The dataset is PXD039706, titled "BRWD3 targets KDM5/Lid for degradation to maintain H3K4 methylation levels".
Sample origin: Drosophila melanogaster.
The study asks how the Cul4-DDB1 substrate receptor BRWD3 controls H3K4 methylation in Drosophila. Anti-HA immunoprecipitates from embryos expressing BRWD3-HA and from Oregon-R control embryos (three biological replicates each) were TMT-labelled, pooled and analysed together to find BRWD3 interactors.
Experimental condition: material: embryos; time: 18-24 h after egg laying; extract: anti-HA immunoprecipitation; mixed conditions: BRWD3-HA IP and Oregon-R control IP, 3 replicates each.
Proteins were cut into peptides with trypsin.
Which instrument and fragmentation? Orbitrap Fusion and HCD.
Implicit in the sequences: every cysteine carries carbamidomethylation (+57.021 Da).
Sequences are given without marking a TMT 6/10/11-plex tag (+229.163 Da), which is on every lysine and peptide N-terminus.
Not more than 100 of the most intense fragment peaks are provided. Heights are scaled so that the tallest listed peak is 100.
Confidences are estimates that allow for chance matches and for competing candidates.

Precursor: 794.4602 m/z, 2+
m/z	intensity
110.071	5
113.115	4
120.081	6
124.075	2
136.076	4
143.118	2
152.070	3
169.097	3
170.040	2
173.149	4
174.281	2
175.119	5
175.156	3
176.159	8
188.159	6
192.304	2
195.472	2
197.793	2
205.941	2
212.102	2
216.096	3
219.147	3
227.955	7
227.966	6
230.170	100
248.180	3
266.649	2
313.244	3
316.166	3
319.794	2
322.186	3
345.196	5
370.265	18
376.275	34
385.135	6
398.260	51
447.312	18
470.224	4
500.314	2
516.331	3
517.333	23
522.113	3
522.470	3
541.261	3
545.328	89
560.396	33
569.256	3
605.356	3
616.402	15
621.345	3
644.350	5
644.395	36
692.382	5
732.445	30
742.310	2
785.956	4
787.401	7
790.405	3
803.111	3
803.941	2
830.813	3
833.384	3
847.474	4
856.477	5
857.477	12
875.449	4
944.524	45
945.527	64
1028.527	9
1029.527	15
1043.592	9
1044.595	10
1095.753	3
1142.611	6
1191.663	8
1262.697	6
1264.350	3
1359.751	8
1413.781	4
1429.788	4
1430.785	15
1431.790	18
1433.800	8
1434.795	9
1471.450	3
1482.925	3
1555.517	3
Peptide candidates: {"PAFVPDGDLAK": 0.99}
Formula: C68[13C]8H120N14[15N]2O20
Calculated monoisotopic mass: 1586.9074 Da
Mass error: -1.0 ppm
Cleavages seen: 8 of 10
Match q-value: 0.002
Protein match: Tubulin alpha-4 chain (alphaTub67C, P06606)
Location: 371-381
Order not shown by the fragments: P1-A2, G7-D8
Labelled peaks: [(120.081, "imm. F"), (230.170, "whole tag"), (370.265, "a_2"), (376.275, "y_1"), (385.135, "int(PDGD)"), (398.260, "b_2"), (447.312, "y_2"), (517.333, "a_3"), (545.328, "b_3"), (560.396, "y_3"), (569.256, "int(PDGDLA)"), (616.402, "a_4"), (644.395, "b_4"), (732.445, "y_5"), (847.474, "y_6"), (856.477, "b_6"), (944.524, "y_7"), (1028.527, "b_8"), (1043.592, "y_8"), (1044.595, "y_8 13C")]